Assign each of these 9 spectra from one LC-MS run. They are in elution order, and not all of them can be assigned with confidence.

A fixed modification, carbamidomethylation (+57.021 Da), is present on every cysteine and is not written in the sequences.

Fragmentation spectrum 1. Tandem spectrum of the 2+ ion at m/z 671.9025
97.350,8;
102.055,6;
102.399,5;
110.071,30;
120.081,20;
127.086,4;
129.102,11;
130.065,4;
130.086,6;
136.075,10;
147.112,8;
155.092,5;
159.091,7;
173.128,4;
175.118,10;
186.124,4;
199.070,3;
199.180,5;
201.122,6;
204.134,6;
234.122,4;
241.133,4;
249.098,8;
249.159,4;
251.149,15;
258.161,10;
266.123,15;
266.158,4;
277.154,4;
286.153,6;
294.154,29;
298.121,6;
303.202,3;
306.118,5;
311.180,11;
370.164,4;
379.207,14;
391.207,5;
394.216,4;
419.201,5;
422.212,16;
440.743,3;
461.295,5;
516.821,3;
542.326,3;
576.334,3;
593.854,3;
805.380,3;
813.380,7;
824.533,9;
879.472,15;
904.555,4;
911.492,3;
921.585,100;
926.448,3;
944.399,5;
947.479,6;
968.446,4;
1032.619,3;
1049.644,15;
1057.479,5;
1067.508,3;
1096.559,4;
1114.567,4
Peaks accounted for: 175.12: y1+; 824.53: y7+; 921.59: y8+; 461.30: y8++; 1049.64: y9+; 593.85: y10++; 294.15: b2+; 422.21: b3+; 286.15: y2-NH3+; 904.56: y8-NH3+; 1032.62: y9-NH3+; 576.33: b10-NH3++; 129.10: a1+; 266.16: a2+; 394.22: a3+; 266.12: int(HQ); 110.07: H immonium
ID: [Carbamyl]-LHQPPVIVLQR, probability 90%

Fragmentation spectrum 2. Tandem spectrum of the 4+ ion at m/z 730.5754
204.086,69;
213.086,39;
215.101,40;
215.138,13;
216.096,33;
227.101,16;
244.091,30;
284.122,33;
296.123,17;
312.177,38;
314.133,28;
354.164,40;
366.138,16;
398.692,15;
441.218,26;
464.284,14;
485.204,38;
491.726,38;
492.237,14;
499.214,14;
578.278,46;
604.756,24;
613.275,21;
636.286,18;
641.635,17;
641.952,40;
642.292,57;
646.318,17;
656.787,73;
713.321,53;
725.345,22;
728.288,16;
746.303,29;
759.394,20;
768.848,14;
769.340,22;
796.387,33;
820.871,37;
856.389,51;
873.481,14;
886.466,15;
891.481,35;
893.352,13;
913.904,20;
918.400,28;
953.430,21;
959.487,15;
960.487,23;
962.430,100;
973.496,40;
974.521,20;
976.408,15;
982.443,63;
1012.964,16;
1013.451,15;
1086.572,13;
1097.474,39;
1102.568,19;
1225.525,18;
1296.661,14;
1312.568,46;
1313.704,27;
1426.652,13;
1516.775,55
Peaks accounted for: 312.18: y2+; 441.22: y3+; 578.28: y4+; 725.35: y5+; 796.39: y6+; 398.69: y6++; 982.44: y8+; 491.73: y8++; 1097.47: y9+; 1225.53: y10+; 613.28: y10++; 1312.57: y11+; 656.79: y11++; 713.32: y12++; 820.87: y14++; 856.39: y15++; 913.90: y16++; 962.43: y17++; 641.95: y17+++; 1012.96: y18++; 215.10: b2+; 746.30: b7+; 604.76: y10-NH3++; 768.85: y13-NH3++; 953.43: y17-H2O++; 284.12: b3-H2O+; 728.29: b7-H2O+; 976.41: b9-H2O+; 213.09: int(PD); 216.10: int(SQ); 227.10: int(PE); 244.09: int(QD); 296.12: int(SPE-H2O); 314.13: int(SPE); 499.21: int(PDASQ); 642.29: y17+++ isotope
ID: VDSPESMFTPDASQLSQDGEAFHEHR as its M+2 isotope, probability 99%

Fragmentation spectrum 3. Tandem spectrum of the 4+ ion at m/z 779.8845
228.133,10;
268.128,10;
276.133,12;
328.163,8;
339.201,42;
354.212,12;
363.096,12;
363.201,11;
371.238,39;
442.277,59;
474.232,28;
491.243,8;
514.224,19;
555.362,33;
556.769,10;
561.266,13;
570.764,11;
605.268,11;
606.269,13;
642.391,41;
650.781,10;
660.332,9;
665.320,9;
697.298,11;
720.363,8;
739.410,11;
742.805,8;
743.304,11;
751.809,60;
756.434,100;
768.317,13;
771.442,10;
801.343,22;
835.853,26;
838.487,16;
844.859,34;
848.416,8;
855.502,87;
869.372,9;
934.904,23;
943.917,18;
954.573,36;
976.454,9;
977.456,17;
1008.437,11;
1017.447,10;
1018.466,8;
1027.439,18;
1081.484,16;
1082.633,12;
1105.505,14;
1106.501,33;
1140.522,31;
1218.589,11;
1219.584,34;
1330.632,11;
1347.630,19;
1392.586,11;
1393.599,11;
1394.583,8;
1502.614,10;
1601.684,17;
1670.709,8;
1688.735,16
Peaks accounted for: 371.24: y3+; 442.28: y4+; 555.36: y5+; 642.39: y6+; 756.43: y7+; 855.50: y8+; 954.57: y9+; 1082.63: y10+; 768.32: b6+; 869.37: b7+; 1027.44: b9+; 514.22: b9++; 1140.52: b10+; 570.76: b10++; 650.78: b11++; 1502.61: b13+; 751.81: b13++; 1601.68: b14+; 801.34: b14++; 844.86: b15++; 943.92: b17++; 1017.45: b18++; 1081.48: b19++; 354.21: y3-NH3+; 739.41: y7-NH3+; 742.81: b13-H2O++; 1670.71: b15-H2O+; 835.85: b15-H2O++; 934.90: b17-H2O++; 1008.44: b18-H2O++; 228.13: int(QV); 276.13: int(FQ); 363.10: int(CSD); 474.23: int(PTFQ); 743.30: b13-H2O++ isotope
ID: CGHLHYTTGICSDVSPTFQVVNSIAPVR as its M+1 isotope, probability 99%

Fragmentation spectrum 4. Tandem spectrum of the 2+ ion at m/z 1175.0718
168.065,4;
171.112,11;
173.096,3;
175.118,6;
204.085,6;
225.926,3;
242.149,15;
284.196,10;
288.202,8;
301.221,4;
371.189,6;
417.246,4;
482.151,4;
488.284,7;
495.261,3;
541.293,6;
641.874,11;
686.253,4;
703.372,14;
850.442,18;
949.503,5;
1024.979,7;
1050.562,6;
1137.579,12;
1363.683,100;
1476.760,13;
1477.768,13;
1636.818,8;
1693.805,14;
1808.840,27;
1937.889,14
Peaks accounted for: 175.12: y1+; 288.20: y2+; 417.25: y3+; 488.28: y4+; 703.37: y6+; 850.44: y7+; 949.50: y8+; 1050.56: y9+; 1137.58: y10+; 1363.68: y12+; 1476.76: y13+; 1636.82: y14+; 1693.81: y15+; 1808.84: y16+; 1937.89: y17+; 171.11: b2+; 284.20: b3+; 541.29: b5+; 1024.98: y18-NH3++; 242.15: int(LQ); 371.19: int(LQE); 1477.77: y13+ isotope
ID: AVLQEN[Deamidated]GCLPESTVFSQAELR, probability 90%

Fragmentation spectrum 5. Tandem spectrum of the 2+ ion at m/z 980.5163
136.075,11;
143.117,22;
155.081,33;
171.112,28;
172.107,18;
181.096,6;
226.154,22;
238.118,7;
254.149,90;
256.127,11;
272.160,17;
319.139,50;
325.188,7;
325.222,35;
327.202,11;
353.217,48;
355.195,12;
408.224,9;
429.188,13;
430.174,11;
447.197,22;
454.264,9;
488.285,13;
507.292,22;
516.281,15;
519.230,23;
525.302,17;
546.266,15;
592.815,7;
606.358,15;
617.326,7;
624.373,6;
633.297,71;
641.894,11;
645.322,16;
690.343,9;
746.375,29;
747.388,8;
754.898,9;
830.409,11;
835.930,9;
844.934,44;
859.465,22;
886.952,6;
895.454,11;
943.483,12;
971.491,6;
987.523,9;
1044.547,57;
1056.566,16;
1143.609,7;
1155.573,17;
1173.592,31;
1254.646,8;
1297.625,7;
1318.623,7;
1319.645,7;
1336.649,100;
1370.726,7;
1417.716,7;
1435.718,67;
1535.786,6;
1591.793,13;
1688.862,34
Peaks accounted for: 319.14: y2+; 447.20: y3+; 546.27: y4+; 633.30: y5+; 746.38: y6+; 859.47: y7+; 987.52: y8+; 1044.55: y9+; 1173.59: y10+; 1336.65: y11+; 1435.72: y12+; 1688.86: y15+; 844.93: y15++; 895.45: y16++; 171.11: b2+; 272.16: b3+; 525.30: b6+; 624.37: b7+; 429.19: y3-H2O+; 430.17: y3-NH3+; 1155.57: y10-H2O+; 1417.72: y12-H2O+; 835.93: y15-H2O++; 886.95: y16-NH3++; 943.48: y17-NH3++; 254.15: b3-H2O+; 408.22: b5-H2O+; 507.29: b6-H2O+; 606.36: b7-H2O+; 143.12: a2+; 155.08: int(PG); 238.12: int(TPG-H2O); 256.13: int(TPG); 353.22: int(PGVV); 355.20: int(TPGV); 516.28: int(PGVVY); 645.32: int(PGVVYE); 136.08: Y immonium
ID: GLTPGVVYEGQLISVQHY, probability 99%

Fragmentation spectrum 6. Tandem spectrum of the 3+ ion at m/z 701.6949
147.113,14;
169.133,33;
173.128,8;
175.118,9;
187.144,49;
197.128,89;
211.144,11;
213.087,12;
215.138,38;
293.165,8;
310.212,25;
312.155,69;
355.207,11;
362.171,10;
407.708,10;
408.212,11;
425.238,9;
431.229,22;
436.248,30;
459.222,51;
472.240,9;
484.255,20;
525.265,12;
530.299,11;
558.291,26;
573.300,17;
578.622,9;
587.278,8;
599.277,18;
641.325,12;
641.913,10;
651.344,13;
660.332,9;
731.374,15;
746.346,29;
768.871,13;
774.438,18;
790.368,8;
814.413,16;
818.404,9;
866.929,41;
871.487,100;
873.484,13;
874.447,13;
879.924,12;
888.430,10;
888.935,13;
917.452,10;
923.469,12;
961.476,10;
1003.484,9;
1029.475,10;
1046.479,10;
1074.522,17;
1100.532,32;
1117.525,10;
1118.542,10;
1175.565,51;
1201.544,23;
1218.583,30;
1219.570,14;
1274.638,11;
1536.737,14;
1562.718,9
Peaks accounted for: no ion series assigned
ID: no peptide assigned

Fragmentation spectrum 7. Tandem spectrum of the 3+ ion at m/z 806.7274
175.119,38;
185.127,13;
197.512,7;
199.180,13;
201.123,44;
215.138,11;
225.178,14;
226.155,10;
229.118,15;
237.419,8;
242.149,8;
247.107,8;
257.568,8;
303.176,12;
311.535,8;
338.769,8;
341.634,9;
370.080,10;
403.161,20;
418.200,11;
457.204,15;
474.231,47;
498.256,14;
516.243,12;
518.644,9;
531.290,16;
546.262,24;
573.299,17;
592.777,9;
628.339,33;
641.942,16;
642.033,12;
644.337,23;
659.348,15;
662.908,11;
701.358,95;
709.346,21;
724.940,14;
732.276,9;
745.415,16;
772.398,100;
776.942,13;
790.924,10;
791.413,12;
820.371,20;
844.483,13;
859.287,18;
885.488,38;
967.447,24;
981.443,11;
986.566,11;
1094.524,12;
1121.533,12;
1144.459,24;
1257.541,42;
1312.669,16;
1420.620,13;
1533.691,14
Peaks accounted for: 175.12: y1+; 474.23: y4+; 573.30: y5+; 644.34: y6+; 701.36: y7+; 772.40: y8+; 885.49: y9+; 185.13: b2+; 1144.46: b11+; 1257.54: b12+; 1533.69: b14+; 457.20: y4-NH3+; 201.12: int(DL-CO); 215.14: int(LT); 229.12: int(DL); 242.15: int(IAG)
ID: ALTPQCGN[Deamidated]GEDLYLIAGAVPSDR, probability 98%

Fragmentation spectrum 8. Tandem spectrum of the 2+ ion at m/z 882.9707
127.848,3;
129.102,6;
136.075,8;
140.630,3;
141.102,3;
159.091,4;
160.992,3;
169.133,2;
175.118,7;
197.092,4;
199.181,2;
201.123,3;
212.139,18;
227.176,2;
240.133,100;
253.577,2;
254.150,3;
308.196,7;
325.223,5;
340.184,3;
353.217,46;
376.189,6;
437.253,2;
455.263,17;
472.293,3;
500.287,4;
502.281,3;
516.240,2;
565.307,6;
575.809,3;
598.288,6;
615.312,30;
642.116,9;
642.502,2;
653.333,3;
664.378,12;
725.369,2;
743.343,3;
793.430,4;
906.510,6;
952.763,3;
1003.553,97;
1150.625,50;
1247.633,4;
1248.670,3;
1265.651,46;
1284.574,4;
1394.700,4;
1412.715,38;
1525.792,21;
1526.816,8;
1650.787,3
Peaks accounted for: 175.12: y1+; 437.25: y3+; 565.31: y4+; 664.38: y5+; 906.51: y7+; 1003.55: y8+; 502.28: y8++; 1150.63: y9+; 575.81: y9++; 1265.65: y10+; 1412.72: y11+; 1525.79: y12+; 240.13: b2+; 353.22: b3+; 500.29: b4+; 615.31: b5+; 1247.63: y10-H2O+; 1394.70: y11-H2O+; 598.29: b5-NH3+; 212.14: a2+; 325.22: a3+; 472.29: a4+; 340.18: int(PLE); 136.08: Y immonium
ID: [Delta:H(2)C(2)]-VNLFDFPLEVQYVR, probability 85%

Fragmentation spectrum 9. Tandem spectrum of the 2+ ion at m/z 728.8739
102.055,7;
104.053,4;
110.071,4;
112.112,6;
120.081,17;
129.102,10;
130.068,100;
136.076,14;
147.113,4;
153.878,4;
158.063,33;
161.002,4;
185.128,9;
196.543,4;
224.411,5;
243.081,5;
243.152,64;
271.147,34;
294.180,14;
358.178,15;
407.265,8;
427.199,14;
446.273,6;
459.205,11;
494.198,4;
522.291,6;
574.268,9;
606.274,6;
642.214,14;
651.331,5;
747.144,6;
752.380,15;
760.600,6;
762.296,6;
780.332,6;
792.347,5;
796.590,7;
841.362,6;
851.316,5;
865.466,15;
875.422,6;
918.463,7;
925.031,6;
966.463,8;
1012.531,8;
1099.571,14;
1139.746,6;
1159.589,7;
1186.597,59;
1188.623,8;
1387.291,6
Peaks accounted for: 147.11: y1+; 294.18: y2+; 407.27: y3+; 522.29: y4+; 651.33: y5+; 752.38: y6+; 865.47: y7+; 1012.53: y8+; 1099.57: y9+; 1186.60: y10+; 158.06: b1+; 271.15: b2+; 358.18: b3+; 129.10: y1-H2O+; 427.20: b4-H2O+; 574.27: b5-H2O+; 130.07: a1+; 243.15: a2+; 459.21: int(LTED); 102.06: E immonium; 104.05: M immonium; 120.08: F immonium
ID: [Delta:H(2)C(2)]-MLSSFLTEDLFK, probability 85%

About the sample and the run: Species: Canis lupus lupus. Experimental condition: material: periodontal ligament stem cells. The digesting enzyme was trypsin. Data acquired on Q Exactive.